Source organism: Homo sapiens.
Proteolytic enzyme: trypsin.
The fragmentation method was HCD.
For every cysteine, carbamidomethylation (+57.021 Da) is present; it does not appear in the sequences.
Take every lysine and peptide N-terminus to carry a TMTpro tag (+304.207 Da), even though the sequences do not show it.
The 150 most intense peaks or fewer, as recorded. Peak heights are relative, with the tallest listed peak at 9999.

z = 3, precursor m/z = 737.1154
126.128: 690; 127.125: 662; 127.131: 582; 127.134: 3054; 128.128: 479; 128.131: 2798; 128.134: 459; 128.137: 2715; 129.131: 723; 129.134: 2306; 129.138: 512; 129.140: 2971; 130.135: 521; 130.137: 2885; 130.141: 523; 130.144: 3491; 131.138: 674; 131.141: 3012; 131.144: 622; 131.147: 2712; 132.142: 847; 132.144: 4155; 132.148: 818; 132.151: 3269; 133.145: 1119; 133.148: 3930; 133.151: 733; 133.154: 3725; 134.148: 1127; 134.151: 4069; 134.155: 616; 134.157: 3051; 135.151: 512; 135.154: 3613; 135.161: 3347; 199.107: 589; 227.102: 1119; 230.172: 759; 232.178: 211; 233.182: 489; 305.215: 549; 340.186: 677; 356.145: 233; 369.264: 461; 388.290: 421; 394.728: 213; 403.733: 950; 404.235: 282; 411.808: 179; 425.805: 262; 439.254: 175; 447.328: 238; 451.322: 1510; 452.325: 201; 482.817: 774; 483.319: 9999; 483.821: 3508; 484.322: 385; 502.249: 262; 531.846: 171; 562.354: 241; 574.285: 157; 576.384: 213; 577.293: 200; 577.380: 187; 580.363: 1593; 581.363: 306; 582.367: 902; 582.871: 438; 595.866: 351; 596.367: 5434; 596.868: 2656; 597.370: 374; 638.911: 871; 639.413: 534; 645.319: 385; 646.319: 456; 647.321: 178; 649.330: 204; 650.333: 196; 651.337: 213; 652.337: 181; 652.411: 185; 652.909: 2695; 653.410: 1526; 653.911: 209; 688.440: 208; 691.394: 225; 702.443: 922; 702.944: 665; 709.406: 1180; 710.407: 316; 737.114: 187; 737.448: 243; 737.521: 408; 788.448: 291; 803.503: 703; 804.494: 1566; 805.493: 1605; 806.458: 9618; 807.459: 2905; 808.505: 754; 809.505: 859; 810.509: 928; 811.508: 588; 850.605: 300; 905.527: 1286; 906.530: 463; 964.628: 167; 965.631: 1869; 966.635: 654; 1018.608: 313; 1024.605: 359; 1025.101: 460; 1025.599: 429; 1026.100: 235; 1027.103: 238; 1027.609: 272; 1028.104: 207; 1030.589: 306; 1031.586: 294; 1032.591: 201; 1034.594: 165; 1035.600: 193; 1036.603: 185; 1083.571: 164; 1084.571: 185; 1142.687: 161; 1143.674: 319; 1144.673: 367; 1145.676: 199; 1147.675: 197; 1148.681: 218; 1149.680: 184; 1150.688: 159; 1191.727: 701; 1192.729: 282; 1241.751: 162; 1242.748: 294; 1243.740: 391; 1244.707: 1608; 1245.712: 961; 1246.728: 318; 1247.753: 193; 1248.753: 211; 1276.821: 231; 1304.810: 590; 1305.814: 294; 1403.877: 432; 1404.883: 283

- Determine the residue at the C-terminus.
  K = lysine.

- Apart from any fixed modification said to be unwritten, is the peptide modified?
  No, nothing to report.

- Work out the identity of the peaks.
  tag reporter (126.128) | tag reporter (127.125) | tag reporter (127.131) | tag reporter (127.134) | tag reporter (128.128) | tag reporter (128.131) | tag reporter (128.134) | tag reporter (128.137) | tag reporter (129.131) | tag reporter (129.134) | tag reporter (129.138) | tag reporter (129.140) | tag reporter (130.135) | tag reporter (130.137) | tag reporter (130.141) | tag reporter (130.144) | tag reporter (131.138) | tag reporter (131.141) | tag reporter (131.144) | tag reporter (131.147) | tag reporter (132.142) | tag reporter (132.144) | tag reporter (132.148) | tag reporter (132.151) | tag reporter (133.145) | tag reporter (133.148) | tag reporter (133.151) | tag reporter (133.154) | tag reporter (134.148) | tag reporter (134.151) | tag reporter (134.155) | tag reporter (134.157) | tag reporter (135.151) | tag reporter (135.154) | tag reporter (135.161) | int(PE-CO) (199.107) | int(PE) (227.102) | whole tag (305.215) | int(PEI) (340.186) | int(PEE) (356.145) | b1^2 (369.264) | y4-H2O^2 (394.728) | y4^2 (403.733) | y4^2+i (404.235) | b2^2 (425.805) | int(PEIV) (439.254) | y1 (451.322) | y1+i (452.325) | b3^2 (483.319) | b3^2+i (483.821) | b3^2+2i (484.322) | b4^2 (531.846) | y2-H2O (562.354) | y2 (580.363) | y2+i (581.363) | b5^2 (596.367) | b5^2+i (596.868) | b5^2+2i (597.370) | b6^2 (652.909) | b6^2+i (653.410) | b6^2+2i (653.911) | y3-H2O (691.394) | b7^2 (702.443) | b7^2+i (702.944) | y3 (709.406) | y3+i (710.407) | precursor^3 (737.114) | precursor^3+i (737.448) | y4-H2O (788.448) | y4 (806.458) | y4+i (807.459) | b2 (850.605) | y5 (905.527) | y5+i (906.530) | b3 (965.631) | b3+i (966.635) | y6 (1018.608) | b5 (1191.727) | b5+i (1192.729) | y8 (1244.707) | y8+i (1245.712) | a6 (1276.821) | b6 (1304.810) | b6+i (1305.814) | b7 (1403.877) | b7+i (1404.883)

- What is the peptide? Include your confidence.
  * KLDPEIVPEEK - 99%

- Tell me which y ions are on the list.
  y1, y2, y3, y4, y5, y6 and y8.

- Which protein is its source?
  mRNA cap guanine-N(7) methyltransferase (RNMT, O43148), residues 83 to 93.